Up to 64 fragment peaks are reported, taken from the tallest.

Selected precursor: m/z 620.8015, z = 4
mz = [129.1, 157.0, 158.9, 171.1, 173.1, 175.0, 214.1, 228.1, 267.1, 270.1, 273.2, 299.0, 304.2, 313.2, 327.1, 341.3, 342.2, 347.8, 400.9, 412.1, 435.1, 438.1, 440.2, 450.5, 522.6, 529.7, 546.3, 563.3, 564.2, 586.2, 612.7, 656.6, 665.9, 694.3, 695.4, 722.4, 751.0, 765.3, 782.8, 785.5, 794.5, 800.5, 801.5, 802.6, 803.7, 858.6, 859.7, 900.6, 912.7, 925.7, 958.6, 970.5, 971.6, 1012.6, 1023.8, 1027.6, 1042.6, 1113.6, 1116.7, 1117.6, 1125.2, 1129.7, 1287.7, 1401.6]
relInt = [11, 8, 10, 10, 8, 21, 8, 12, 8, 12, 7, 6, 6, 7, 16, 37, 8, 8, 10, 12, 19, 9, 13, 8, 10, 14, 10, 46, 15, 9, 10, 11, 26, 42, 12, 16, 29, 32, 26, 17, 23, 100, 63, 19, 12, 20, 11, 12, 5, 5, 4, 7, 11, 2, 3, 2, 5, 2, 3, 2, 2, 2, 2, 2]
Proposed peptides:
- VNDKEVSDRISSLGSQAMQMER	firm
Chemical formula: C99H170N32O38S2 | Theoretical neutral mass: 2479.1795 Da | Precursor mass error: -1.1 ppm | Intensity explained: 43% | Bonds covered: 12 of 21 | Protein's organism: Mus musculus | Order not shown by the fragments: V1-N2, D3-E5, V6-R9, I10-S12, S15-Q16
Fragment annotation:
- 175.0: y1
- 304.2: y2
- 435.1: y3
- 563.3: y4
- 694.3: y5
- 347.8: y5^2
- 765.3: y6
- 214.1: b2
- 586.2: b5
- 522.6: b9^2
- 665.9: b12^2
- 722.4: b13^2
- 751.0: b14^2
- 858.6: b16^2
- 157.0: y1-H2O
- 546.3: y4-NH3
- 1125.2: y20-H2O^2
- 440.2: b4-NH3
- 785.5: b15-H2O^2
- 794.5: b15^2 or y21^3
- 564.2: y4 13C
- 695.4: y5 13C

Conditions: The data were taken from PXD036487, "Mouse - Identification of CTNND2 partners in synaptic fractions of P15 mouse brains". Organism of origin: Mus musculus. The sample: strain: Swiss; material: brain synaptic membrane fraction; time: postnatal day 15. Protease used: trypsin. The peptide ions were fragmented by HCD; the mass spectrometer was Orbitrap Fusion. The fragment scans are low resolution (about ±0.5 m/z).